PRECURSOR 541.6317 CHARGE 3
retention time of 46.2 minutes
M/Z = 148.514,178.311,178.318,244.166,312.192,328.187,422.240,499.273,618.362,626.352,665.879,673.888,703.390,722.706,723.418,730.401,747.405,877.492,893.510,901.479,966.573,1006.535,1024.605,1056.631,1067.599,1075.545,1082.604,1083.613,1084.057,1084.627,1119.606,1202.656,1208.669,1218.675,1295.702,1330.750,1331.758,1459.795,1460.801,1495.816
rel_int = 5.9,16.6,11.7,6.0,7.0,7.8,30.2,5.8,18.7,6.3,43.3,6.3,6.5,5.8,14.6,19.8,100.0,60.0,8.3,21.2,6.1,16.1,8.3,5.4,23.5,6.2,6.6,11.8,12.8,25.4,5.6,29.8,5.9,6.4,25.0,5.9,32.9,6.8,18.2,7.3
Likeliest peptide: FEKVPEGPIPPSTPK
Confidence: 99%
Modified residues: none | Error: +1.1 ppm | Taxon: Homo sapiens | Observed mass: 1621.873 Da
Peak annotations: y2 = 244.166; y3-NH3 = 328.187; c3 = 422.240; b9++ = 499.273; c5 = 618.362; y6 = 626.352; z13++ = 665.879; y13++ = 673.888; z7 = 723.418; z14++ = 730.401; c6 = 747.405; z9 = 877.492; y9 = 893.510; c8 = 901.479; z10 = 1006.535; y11 = 1119.606; z12 = 1202.656; c11 = 1208.669; y12 = 1218.675; c12 = 1295.702; z13 = 1330.750; z13+H = 1331.758; z14 = 1459.795; z14+H = 1460.801

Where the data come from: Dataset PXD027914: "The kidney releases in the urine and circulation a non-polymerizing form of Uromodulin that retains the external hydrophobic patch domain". The sample under study is from Homo sapiens. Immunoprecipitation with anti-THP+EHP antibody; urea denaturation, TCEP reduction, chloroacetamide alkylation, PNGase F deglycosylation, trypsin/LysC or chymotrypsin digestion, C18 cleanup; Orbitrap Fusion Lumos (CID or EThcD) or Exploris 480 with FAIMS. Sample details: method: Orbitrap Fusion Lumos, trypsin digest, EThcD. The protein sample was treated with trypsin for digestion. Fragmentation method: EThcD.